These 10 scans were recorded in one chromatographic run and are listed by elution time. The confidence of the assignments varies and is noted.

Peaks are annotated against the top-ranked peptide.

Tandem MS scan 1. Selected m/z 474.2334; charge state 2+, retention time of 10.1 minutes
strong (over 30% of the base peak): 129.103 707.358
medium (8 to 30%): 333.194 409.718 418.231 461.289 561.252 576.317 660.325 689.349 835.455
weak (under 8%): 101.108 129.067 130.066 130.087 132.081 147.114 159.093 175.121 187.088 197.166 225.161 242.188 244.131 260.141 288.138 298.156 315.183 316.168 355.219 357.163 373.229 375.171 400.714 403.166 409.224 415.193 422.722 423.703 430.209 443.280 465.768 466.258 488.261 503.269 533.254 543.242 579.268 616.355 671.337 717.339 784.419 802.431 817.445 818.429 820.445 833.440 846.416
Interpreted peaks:
175.121,y1 +R
660.325,y5
846.416,y6 +W
423.703,y6++
288.138,b2 +TW
415.193,y6-NH3++
260.141,a2
159.093,Imm-W
Top hit: TWGYHQR [80%]
Measured neutral mass: 946.452 Da
Another precursor seems to contribute: LKMDKWK (2+, m/z 474.77): y1 147.114, b2 242.188, y2 333.194, b3 373.229, y3 461.289, b4 488.261, y4 576.317, b5 616.355, y5 707.358, b6 802.431, y6 835.455

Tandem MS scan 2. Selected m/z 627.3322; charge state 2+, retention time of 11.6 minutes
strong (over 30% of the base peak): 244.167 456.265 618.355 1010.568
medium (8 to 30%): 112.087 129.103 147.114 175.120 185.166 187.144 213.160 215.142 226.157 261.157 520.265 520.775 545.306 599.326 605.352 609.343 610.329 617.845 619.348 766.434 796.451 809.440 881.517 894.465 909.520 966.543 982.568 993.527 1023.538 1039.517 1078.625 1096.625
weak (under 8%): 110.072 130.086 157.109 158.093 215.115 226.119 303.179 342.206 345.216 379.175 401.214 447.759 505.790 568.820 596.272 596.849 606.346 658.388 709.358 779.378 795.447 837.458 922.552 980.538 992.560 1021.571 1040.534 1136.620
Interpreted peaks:
147.114,y1 +K
261.157,y2 +N
545.306,y5 +NAV
658.388,y6 +I
795.447,y7 +H
1039.517,y9 +DE
520.265,y9++
215.142,b2 +TL
596.272,b5 +DEH
709.358,b6 +I
129.103,y1-H2O
130.086,y1-NH3
187.144,a2
110.072,Imm-H
Top hit: TLDEHINAVNK [90%]
PTMs: none
Protein match: Endolytic murein transglycosylase (mltG, A0A4V0YQL3)
Measured neutral mass: 1252.650 Da

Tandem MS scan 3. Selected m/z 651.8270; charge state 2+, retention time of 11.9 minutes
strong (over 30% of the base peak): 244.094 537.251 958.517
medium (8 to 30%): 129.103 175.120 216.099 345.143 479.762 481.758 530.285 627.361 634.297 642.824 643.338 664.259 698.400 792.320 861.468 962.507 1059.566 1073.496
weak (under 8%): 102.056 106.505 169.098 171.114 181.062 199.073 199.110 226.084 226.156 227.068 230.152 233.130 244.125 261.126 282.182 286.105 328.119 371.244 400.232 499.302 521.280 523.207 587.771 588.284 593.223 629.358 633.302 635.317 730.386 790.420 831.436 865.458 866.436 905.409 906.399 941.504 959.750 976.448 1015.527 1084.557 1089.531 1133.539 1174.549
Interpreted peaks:
175.120,y1 +R
371.244,y3 +PV
499.302,y4 +Q
627.361,y5 +Q
698.400,y6 +A
861.468,y7 +Y
958.517,y8 +P
479.762,y8++
1059.566,y9 +T
530.285,y9++
244.094,b2 +NE
345.143,b3 +T
521.280,y9-H2O++
226.084,b2-H2O
227.068,b2-NH3
328.119,b3-NH3
216.099,a2
642.824,prec-H2O++
171.114,int(TP-CO)
199.110,int(TP)
233.130,int(PY-CO)
261.126,int(PY)
588.284,int(PYAQQ)
102.056,Imm-E
Top hit: NETPYAQQPVR [99%]
PTMs: none
Protein match: Sialate O-acetylesterase domain-containing protein (C3Y92_20290, A0A4P6HQL5)
Measured neutral mass: 1301.639 Da

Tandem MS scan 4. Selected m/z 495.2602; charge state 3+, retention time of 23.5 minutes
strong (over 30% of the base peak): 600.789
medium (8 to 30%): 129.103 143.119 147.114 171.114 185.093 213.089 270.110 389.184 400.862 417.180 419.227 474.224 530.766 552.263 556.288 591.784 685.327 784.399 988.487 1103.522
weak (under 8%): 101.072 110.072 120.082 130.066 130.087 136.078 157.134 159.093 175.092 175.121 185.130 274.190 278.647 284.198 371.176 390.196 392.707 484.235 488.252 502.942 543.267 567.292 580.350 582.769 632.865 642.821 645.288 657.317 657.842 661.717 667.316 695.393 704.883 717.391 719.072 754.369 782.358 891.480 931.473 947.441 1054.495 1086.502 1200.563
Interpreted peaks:
147.114,y1 +K
419.227,y4 +GSQ
556.288,y5 +H
278.647,y5++
685.327,y6 +E
784.399,y7 +V
392.707,y7++
931.473,y8 +F
988.487,y9 +G
1103.522,y10 +D
552.263,y10++
1200.563,y11 +P
600.789,y11++
400.862,y11+++
171.114,b2 +LG
284.198,b3 +L
129.103,y1-H2O
130.087,y1-NH3
667.316,y6-H2O
1086.502,y10-NH3
543.267,y10-H2O++
591.784,y11-H2O++
143.119,a2
185.093,int(PD-CO)
213.089,int(PD)
270.110,int(PDG)
417.180,int(PDGF)
645.288,int(PDGFVE)
101.072,Imm-Q
110.072,Imm-H
120.082,Imm-F
Top hit: LGLPDGFVEHGSQK [99%]
PTMs: none
Protein match: 1-deoxy-D-xylulose-5-phosphate synthase (dxs, A0A4V0YQT4)
Measured neutral mass: 1482.759 Da

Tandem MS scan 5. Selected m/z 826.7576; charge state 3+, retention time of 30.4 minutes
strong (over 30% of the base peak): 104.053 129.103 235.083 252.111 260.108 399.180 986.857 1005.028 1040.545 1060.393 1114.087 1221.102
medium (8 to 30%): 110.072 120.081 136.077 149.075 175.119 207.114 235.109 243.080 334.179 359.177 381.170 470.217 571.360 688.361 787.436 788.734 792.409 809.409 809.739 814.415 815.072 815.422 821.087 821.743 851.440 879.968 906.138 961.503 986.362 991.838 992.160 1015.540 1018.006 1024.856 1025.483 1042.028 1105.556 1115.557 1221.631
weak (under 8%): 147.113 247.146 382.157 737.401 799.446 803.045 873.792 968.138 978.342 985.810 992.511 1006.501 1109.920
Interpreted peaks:
175.119,y1 +R
737.401,y13++
879.968,y16++ +GEV
961.503,y17++ +Y
1005.028,y18++ +S
1040.545,y19++ +A
1114.087,y20++ +F
252.111,b2 +NH
399.180,b3 +F
470.217,b4 +A
1105.556,y20-NH3++
235.083,b2-NH3
381.170,b3-H2O
382.157,b3-NH3
814.415,b15-NH3++
1115.557,b20-NH3++
821.087,prec-NH3+++
110.072,Imm-H
120.081,Imm-F
136.077,Imm-Y
Top hit: NHFASYGEVLSVNLITDRETGR [90%]
PTMs: none
Protein match: RNA-binding protein (C3Y92_15630, A0A4V0YR51)
Measured neutral mass: 2477.251 Da

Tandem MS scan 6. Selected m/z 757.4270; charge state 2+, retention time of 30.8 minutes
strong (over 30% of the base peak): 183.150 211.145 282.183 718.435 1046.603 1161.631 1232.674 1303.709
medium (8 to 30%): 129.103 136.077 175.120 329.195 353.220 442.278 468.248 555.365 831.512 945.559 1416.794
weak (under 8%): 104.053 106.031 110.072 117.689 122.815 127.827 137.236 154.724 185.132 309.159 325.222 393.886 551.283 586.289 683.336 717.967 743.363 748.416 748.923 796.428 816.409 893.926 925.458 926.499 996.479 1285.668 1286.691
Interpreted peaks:
175.120,y1 +R
329.195,y3 +GP
442.278,y4 +I
555.365,y5 +L
718.435,y6 +Y
831.512,y7 +I
945.559,y8 +N
1046.603,y9 +T
1161.631,y10 +D
1232.674,y11 +A
1303.709,y12 +A
1416.794,y13 +L
211.145,b2 +PL
282.183,b3 +A
353.220,b4 +A
468.248,b5 +D
683.336,b7 +TN
796.428,b8 +I
1286.691,y12-NH3
551.283,b6-H2O
183.150,a2
748.416,prec-H2O++
185.132,int(LA)
136.077,Imm-Y
748.923,prec-H2O++ iso1
Top hit: PLAADTNIYLIGPR [99%]
PTMs: none
Protein match: Shikimate kinase (aroK, A0A4P6HPK8)
Measured neutral mass: 1512.839 Da

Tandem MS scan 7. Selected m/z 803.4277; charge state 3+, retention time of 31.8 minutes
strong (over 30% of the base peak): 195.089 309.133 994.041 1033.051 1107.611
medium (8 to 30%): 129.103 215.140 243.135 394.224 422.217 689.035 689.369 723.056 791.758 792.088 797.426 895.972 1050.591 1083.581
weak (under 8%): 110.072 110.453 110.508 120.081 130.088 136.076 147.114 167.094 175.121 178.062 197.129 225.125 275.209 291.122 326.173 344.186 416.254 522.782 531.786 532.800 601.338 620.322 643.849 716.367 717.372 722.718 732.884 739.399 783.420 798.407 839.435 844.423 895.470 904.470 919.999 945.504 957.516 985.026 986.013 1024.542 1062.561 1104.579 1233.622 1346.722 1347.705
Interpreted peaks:
175.121,y1 +R
532.800,y9++
739.399,y13++
839.435,y15++ +AE
895.972,y16++ +L
945.504,y17++ +V
994.041,y18++ +P
1050.591,y19++ +L
1107.611,y20++ +N
195.089,b2 +GH
309.133,b3 +N
422.217,b4 +L
985.026,y18-H2O++
291.122,b3-H2O
167.094,a2
394.224,a4
797.426,prec-H2O+++
197.129,int(PV)
215.140,int(EI-CO)
225.125,int(EI-H2O)
243.135,int(EI)
110.072,Imm-H
136.076,Imm-Y
Top hit: GHNLPVLAEIANDRVVAETYAR [90%]
PTMs: none
Protein match: (4Fe-4S)-binding protein (C3Y92_04250, A0A4P6HHA3)
Measured neutral mass: 2407.261 Da

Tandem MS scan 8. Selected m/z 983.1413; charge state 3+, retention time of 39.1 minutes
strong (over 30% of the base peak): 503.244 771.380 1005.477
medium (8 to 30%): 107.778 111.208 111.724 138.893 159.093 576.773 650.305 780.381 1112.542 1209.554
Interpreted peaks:
1005.477,y9
503.244,y9++
576.773,y10++ +F
1209.554,y11 +G
771.380,b7
159.093,Imm-W
Top hit: TSANHFLPGWWLAEQGFPQGAGYQER [60%]
Measured neutral mass: 2946.402 Da

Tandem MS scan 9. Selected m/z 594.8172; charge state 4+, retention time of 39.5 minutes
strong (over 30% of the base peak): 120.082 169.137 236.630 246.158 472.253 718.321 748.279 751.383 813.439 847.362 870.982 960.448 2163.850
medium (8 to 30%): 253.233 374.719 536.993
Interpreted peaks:
246.158,y2 +AR
472.253,y4 +PE
236.630,y4++
718.321,y6 +DM
847.362,y7 +E
960.448,y8 +L
813.439,y14++
751.383,b6
120.082,Imm-F
Top hit: FKQFEAPVLDKLLEDMPEAR [90%]
PTMs: none
Protein match: Helicase (C3Y92_03985, A0A4P6HH53)
Measured neutral mass: 2375.240 Da

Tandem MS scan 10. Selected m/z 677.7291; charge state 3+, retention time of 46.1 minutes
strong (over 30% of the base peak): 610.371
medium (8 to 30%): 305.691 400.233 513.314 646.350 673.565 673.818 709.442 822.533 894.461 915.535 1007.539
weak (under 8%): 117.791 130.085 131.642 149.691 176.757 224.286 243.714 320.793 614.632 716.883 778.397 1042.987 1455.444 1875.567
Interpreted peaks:
400.233,y4
513.314,y5 +I
610.371,y6 +P
305.691,y6++
709.442,y7 +V
822.533,y8 +L
Top hit: TTPPDQLLTEILVPIGPAR [90%]
PTMs: none
Protein match: AraC family transcriptional regulator (C3Y92_12230, A0A4P6HMK0)
Measured neutral mass: 2030.165 Da

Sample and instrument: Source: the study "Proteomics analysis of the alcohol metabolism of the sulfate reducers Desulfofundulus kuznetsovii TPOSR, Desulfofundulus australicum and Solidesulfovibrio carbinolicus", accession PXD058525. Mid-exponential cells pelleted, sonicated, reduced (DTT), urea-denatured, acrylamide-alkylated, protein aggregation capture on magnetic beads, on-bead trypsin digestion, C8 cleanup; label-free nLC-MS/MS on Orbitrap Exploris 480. Sample conditions: material: cells; genotype: wild type; treatment: electron donor: ethanol; dose: 20 mM; medium: sulfate basal medium with cobalt and vitamin B12; time: mid-exponential phase. The enzyme used for digestion was trypsin. Fragmentation was carried out by HCD, with Orbitrap Exploris 480 as the instrument.